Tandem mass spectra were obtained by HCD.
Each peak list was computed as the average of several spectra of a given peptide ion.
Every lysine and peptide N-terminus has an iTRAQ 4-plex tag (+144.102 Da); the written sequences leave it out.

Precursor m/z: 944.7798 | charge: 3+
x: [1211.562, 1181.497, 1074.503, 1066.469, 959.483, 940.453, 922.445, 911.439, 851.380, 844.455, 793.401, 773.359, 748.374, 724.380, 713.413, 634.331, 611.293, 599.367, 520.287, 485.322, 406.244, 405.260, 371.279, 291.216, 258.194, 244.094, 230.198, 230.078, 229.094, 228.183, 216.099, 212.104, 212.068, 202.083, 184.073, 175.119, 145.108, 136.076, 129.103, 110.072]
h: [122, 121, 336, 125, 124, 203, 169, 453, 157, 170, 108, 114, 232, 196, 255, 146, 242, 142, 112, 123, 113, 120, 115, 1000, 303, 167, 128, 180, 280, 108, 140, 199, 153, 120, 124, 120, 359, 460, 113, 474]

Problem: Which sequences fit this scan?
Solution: LINNNMNGSIEYNHYYNNNDK
Confidence: 0.99
Also possible: none

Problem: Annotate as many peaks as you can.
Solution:
* 110.072 = imm. H
* 136.076 = imm. Y
* 145.108 = whole tag
* 202.083 = int ND-CO
* 229.094 = int NN
* 230.078 = int ND
* 230.198 = a(1)
* 258.194 = b(1)
* 291.216 = y(1)
* 371.279 = b(2)
* 406.244 = y(2)
* 485.322 = b(3)
* 520.287 = y(3)
* 599.367 = b(4)
* 634.331 = y(4)
* 713.413 = b(5)
* 748.374 = y(5)
* 844.455 = b(6)
* 911.439 = y(6)
* 1074.503 = y(7)
* 1211.562 = y(8)

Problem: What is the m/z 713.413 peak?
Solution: Ion b(5) is the peak at m/z 713.413: the first 5 residues (LINNN), charge 1+.

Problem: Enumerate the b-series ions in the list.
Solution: b1, b2, b3, b4, b5 and b6.

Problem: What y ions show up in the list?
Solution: y1, y2, y3, y4, y5, y6, y7 and y8.